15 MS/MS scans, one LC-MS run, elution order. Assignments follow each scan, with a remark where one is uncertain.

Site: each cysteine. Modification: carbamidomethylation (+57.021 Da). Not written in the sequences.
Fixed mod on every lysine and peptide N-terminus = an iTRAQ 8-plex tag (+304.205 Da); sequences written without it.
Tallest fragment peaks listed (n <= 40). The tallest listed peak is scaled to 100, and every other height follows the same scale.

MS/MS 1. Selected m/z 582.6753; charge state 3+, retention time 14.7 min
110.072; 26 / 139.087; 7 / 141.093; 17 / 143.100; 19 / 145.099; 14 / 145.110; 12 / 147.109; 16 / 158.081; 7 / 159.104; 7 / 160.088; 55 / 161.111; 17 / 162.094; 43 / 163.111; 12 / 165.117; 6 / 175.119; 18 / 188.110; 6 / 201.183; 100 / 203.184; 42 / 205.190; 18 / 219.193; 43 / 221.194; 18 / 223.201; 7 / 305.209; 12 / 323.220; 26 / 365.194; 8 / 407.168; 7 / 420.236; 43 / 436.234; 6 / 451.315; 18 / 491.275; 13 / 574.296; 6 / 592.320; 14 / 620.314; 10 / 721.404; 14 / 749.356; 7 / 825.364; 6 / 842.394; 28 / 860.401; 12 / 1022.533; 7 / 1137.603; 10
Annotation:
y1: 451.315
b1: 420.236
b2: 491.275
b3: 620.314
b4: 749.356
a3: 592.320
intact tag: 305.209
Proposed peptide: DAEENKK, 0.90
PTMs: only the fixed ones; Matched intensity: 15%; Backbone bonds with an ion: 5 of 6; Neutral mass: 1745.004 Da

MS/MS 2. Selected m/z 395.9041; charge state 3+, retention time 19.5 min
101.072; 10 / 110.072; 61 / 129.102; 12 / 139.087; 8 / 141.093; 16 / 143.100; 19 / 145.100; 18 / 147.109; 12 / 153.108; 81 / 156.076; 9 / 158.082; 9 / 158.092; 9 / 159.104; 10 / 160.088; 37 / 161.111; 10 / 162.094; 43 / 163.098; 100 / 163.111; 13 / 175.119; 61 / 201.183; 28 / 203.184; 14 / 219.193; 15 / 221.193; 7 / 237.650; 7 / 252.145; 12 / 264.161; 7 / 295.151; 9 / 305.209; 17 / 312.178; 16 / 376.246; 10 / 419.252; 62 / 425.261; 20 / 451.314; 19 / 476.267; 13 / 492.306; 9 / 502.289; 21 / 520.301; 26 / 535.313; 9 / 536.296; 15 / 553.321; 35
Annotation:
y1: 175.119
y2: 312.178
y3: 425.261
y4: 553.321
b1: 419.252
b2: 520.301
y1-NH3: 158.092
y2-NH3: 295.151
y4-H2O: 535.313
y4-NH3: 536.296
b2-H2O: 502.289
a2: 492.306
imm. Q: 101.072
imm. H: 110.072
Proposed peptide: NTLQLHR, 0.99
PTMs: only the fixed ones; Matched intensity: 40%; Backbone bonds with an ion: 6 of 6; Neutral mass: 1184.690 Da

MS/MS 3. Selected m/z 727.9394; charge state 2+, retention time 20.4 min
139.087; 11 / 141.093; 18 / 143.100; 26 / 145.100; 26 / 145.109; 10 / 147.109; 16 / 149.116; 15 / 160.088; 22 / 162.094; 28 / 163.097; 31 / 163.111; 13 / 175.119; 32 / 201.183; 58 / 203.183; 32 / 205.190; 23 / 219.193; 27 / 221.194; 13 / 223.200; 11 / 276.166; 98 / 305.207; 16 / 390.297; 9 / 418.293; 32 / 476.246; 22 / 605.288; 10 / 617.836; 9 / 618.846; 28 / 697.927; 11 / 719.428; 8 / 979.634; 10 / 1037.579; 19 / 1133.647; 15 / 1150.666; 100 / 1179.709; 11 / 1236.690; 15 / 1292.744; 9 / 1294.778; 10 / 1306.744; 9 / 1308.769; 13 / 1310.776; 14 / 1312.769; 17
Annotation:
y1: 175.119
y2: 276.166
y4: 476.246
y5: 605.288
y6: 1037.579
b1: 418.293
b3: 979.634
b5: 1179.709
a1: 390.297
parent-NH3^2+: 719.428
Proposed peptide: LKEAETR, 0.99
PTMs: only the fixed ones; Matched intensity: 28%; Backbone bonds with an ion: 5 of 6; Neutral mass: 1453.864 Da

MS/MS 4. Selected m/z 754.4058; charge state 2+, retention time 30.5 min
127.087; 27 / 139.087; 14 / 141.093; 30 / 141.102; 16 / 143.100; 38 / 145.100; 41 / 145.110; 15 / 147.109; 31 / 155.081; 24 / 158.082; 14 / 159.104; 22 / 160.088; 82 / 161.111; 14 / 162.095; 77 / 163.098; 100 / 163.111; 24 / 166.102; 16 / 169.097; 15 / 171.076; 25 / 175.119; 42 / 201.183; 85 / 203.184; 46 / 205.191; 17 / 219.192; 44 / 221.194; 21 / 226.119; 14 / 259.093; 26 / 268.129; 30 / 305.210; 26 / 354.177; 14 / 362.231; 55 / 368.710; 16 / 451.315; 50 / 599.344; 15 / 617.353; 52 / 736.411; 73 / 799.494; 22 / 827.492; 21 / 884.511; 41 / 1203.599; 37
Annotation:
y1: 175.119
Proposed peptide: TQEAGALGVSDR, 0.60
Neutral mass: 1506.797 Da

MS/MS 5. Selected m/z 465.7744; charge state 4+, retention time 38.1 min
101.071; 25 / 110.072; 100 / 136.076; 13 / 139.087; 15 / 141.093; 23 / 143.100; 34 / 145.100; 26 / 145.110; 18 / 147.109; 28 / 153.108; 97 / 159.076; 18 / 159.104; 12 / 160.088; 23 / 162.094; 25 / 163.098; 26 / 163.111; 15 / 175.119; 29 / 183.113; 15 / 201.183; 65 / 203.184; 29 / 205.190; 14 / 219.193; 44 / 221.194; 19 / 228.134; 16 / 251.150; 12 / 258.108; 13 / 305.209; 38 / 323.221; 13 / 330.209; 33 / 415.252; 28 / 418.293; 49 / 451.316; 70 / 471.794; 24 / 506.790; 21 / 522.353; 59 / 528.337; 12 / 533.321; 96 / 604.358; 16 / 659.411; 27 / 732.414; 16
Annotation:
y1: 451.316
y2: 522.353
y3: 659.411
y3^2+: 330.209
b1: 418.293
b2: 533.321
b3: 604.358
b4: 732.414
y6-NH3^2+: 506.790
imm. Q: 101.071
imm. H: 110.072
intact tag: 305.209
Proposed peptide: LDAQVQELHAK, 0.99
PTMs: only the fixed ones; Matched intensity: 44%; Backbone bonds with an ion: 7 of 10; Neutral mass: 1859.068 Da

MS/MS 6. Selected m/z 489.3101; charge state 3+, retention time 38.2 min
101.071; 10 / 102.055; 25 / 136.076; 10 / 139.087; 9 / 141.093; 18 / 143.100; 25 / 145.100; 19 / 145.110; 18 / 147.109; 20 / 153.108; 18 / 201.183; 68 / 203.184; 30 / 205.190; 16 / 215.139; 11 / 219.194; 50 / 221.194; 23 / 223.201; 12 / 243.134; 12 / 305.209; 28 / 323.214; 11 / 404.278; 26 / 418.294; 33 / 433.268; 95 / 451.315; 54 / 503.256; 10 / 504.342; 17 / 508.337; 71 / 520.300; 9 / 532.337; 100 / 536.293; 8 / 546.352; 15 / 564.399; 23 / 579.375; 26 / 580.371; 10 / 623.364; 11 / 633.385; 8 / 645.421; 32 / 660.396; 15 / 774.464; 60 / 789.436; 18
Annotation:
y1: 451.315
y2: 508.337
y3: 579.375
b1: 433.268
b2: 532.337
b3: 645.421
b4: 774.464
a2: 504.342
int(IE-CO): 215.139
int(IE): 243.134
imm. Q: 101.071
imm. E: 102.055
intact tag: 305.209
Proposed peptide: QVIELAGK, 0.99
PTMs: only the fixed ones; Matched intensity: 50%; Backbone bonds with an ion: 7 of 7; Neutral mass: 1464.908 Da

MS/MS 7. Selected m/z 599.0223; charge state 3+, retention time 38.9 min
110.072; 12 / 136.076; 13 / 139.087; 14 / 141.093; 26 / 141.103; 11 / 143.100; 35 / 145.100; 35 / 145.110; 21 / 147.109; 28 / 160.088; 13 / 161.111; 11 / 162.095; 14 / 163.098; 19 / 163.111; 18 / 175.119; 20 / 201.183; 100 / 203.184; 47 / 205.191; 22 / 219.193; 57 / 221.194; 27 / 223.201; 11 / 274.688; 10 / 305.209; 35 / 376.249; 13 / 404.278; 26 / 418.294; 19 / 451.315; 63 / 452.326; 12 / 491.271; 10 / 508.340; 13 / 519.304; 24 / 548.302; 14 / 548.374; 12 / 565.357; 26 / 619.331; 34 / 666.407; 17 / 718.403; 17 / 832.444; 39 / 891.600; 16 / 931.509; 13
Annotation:
y1: 451.315
y2: 508.340
y3: 565.357
y4: 666.407
b1: 376.249
b3: 548.302
b4: 619.331
b5: 718.403
b6: 832.444
b7: 931.509
Proposed peptide: AGDAVNVVVTGGK, 0.99
PTMs: only the fixed ones; Matched intensity: 26%; Backbone bonds with an ion: 10 of 12; Neutral mass: 1794.045 Da

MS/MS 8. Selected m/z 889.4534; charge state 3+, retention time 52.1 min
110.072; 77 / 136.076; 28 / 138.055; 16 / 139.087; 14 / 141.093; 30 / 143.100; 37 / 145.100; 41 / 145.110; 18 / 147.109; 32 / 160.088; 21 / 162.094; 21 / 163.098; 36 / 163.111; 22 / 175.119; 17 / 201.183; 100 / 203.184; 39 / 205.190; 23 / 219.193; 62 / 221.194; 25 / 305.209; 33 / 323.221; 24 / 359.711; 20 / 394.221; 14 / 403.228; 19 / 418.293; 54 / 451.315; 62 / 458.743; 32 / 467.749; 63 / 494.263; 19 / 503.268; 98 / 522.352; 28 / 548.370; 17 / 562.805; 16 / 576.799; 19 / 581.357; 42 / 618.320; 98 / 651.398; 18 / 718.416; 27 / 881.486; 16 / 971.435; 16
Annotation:
y1: 451.315
y2: 522.352
y3: 651.398
y5: 881.486
b1: 418.293
b2: 581.357
b3: 718.416
b3^2+: 359.711
b4^2+: 403.228
b5^2+: 467.749
b6^2+: 503.268
b7^2+: 576.799
b4-H2O^2+: 394.221
b5-H2O^2+: 458.743
b6-H2O^2+: 494.263
b8-H2O^2+: 618.320
imm. H: 110.072
imm. Y: 136.076
intact tag: 305.209
Proposed peptide: LYHSEAFTVNFGDTEEAK, 0.99
PTMs: only the fixed ones; Matched intensity: 55%; Backbone bonds with an ion: 11 of 17; Neutral mass: 2665.338 Da

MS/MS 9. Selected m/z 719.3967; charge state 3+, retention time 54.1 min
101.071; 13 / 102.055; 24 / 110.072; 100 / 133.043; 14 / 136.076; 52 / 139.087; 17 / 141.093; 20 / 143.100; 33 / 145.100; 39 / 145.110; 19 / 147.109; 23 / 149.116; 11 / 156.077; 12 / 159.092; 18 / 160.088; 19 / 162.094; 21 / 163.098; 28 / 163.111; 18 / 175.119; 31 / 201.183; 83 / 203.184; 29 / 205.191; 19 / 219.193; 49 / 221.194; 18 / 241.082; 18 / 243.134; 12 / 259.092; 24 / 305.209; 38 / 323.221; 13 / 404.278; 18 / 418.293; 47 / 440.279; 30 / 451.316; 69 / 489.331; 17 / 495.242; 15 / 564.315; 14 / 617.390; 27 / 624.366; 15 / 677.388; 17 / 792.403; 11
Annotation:
y1: 451.316
b4: 677.388
b5: 792.403
imm. Q: 101.071
imm. C(cam): 133.043
Proposed peptide: GDSIDQCALIQSIK, 0.60
Neutral mass: 2155.168 Da

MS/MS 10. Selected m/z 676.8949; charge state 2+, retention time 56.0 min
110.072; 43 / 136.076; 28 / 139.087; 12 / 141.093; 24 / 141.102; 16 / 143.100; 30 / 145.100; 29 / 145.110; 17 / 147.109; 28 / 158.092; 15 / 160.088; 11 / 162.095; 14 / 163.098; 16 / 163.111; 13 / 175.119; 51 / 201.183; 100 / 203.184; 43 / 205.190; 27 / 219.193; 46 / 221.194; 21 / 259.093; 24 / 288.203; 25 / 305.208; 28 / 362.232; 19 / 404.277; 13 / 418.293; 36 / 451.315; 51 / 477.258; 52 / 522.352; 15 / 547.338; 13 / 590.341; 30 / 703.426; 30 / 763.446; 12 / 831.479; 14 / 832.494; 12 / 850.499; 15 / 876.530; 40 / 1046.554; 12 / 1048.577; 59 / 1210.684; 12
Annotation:
y1: 175.119
y6: 763.446
y7: 876.530
b1: 362.232
b2: 477.258
b3: 590.341
b4: 703.426
b5: 850.499
y1-NH3: 158.092
b5-H2O: 832.494
Proposed peptide: GDLLFLTNR, 0.99
PTMs: only the fixed ones; Matched intensity: 25%; Backbone bonds with an ion: 6 of 8; Neutral mass: 1351.775 Da

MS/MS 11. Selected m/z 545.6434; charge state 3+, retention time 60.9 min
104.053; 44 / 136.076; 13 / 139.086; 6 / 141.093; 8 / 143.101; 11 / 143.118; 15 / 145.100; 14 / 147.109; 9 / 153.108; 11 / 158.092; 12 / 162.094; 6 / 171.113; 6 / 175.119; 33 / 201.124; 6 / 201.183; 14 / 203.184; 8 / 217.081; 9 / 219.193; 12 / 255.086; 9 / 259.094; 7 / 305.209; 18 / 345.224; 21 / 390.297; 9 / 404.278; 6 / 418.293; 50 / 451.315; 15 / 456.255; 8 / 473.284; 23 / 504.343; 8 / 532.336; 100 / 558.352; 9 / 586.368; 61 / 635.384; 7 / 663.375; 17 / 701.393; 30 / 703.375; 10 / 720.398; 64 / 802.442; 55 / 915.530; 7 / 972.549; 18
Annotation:
y1: 175.119
y3: 345.224
y4: 473.284
y5: 586.368
y6: 701.393
y7: 802.442
y8: 915.530
y9: 972.549
b1: 418.293
b2: 532.336
b3: 663.375
b4: 720.398
y1-NH3: 158.092
y4-NH3: 456.255
b4-NH3: 703.375
a1: 390.297
a2: 504.343
a3: 635.384
int(GI-CO): 143.118
int(GI): 171.113
int(TD): 217.081
imm. M: 104.053
Proposed peptide: LNMGITDLQGLR, 0.99
PTMs: only the fixed ones; Matched intensity: 77%; Backbone bonds with an ion: 10 of 11; Neutral mass: 1633.908 Da

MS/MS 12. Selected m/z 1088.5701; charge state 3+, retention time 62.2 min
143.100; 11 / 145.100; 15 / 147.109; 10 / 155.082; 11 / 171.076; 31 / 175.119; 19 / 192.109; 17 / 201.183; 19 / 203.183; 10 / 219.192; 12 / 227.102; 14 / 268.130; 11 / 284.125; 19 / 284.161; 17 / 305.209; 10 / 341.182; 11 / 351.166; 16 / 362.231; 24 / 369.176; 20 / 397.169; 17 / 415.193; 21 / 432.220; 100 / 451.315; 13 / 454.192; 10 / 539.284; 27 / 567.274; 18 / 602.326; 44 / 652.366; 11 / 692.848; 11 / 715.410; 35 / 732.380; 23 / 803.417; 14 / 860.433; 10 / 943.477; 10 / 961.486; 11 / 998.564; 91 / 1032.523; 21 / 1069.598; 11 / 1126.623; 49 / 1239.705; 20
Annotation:
y1: 451.315
Proposed peptide: NYEASVDSLTFSVVTGPAPSQEAGTK, 0.60; LHRPQNQEPQSQVRELGEPPSAAHPR isolated at M+1, 0.10
Neutral mass: 3262.688 Da

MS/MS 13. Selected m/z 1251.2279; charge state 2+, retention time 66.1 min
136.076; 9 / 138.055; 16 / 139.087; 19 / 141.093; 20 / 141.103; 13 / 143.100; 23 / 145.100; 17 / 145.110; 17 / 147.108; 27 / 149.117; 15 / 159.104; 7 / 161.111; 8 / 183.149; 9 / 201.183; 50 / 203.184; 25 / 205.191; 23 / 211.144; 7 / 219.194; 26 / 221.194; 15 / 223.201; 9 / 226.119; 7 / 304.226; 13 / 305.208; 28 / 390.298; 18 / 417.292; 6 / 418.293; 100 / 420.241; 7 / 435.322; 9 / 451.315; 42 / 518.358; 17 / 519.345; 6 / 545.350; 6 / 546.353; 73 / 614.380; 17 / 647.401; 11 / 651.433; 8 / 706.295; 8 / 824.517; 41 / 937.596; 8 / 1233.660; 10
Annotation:
y1: 451.315
y2: 614.380
y4: 824.517
y5: 937.596
b1: 418.293
b2: 546.353
a1: 390.298
a2: 518.358
int(LP-CO): 183.149
int(LP): 211.144
int(QP): 226.119
int(PQTTYD): 706.295
imm. Y: 136.076
intact tag: 305.208
Proposed peptide: LQPQTTYDITVLPIYK, 0.90
PTMs: only the fixed ones; Matched intensity: 49%; Backbone bonds with an ion: 6 of 15; Neutral mass: 2500.441 Da

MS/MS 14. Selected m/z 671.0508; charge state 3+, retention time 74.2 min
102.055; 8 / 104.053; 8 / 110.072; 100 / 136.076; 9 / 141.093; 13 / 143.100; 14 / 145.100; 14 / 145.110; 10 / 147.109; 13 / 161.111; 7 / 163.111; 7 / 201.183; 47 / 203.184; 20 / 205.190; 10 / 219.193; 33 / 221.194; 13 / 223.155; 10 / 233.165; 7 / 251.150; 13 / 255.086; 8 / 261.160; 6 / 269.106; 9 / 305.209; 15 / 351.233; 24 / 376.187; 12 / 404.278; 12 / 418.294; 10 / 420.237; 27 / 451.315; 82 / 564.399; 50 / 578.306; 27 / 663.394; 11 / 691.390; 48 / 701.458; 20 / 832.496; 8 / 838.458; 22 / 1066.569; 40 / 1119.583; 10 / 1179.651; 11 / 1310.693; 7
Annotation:
y1: 451.315
y2: 564.399
y3: 701.458
y3^2+: 351.233
y4: 832.496
b1: 420.237
b3: 578.306
b4: 691.390
b5: 838.458
b7: 1066.569
b8: 1179.651
b9: 1310.693
a4: 663.394
int(HL-CO): 223.155
int(IF-CO): 233.165
int(HL): 251.150
int(IF): 261.160
int(MH): 269.106
int(FLD): 376.187
imm. M: 104.053
imm. H: 110.072
intact tag: 305.209
Proposed peptide: DTGIFLDLMHLK, 0.99
PTMs: only the fixed ones; Matched intensity: 68%; Backbone bonds with an ion: 9 of 11; Neutral mass: 2010.131 Da

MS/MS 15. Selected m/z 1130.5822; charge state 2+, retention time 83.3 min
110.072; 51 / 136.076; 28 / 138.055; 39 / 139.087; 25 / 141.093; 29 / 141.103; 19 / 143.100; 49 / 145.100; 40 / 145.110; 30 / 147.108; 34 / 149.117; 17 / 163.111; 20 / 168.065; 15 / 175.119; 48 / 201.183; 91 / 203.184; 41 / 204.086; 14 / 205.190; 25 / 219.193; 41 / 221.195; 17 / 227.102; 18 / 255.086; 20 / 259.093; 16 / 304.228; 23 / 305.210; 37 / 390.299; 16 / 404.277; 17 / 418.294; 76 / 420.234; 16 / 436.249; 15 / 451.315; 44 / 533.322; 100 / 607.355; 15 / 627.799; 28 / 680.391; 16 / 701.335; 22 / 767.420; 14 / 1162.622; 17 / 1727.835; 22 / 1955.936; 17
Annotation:
y1: 175.119
y5: 607.355
y10: 1162.622
y15: 1727.835
b1: 418.294
b2: 533.322
b3: 680.391
b4: 767.420
a1: 390.299
intact tag: 305.210
Proposed peptide: LDFSMAEALNQEFLATR, 0.90
PTMs: only the fixed ones; Matched intensity: 30%; Backbone bonds with an ion: 7 of 16; Neutral mass: 2259.150 Da

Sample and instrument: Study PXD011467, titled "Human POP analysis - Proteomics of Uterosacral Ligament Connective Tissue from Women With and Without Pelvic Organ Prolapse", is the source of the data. The sample is from Homo sapiens. Recorded for this sample: material: uterosacral ligament connective tissue. The protein sample was treated with trypsin for digestion. MS instrument: Q Exactive.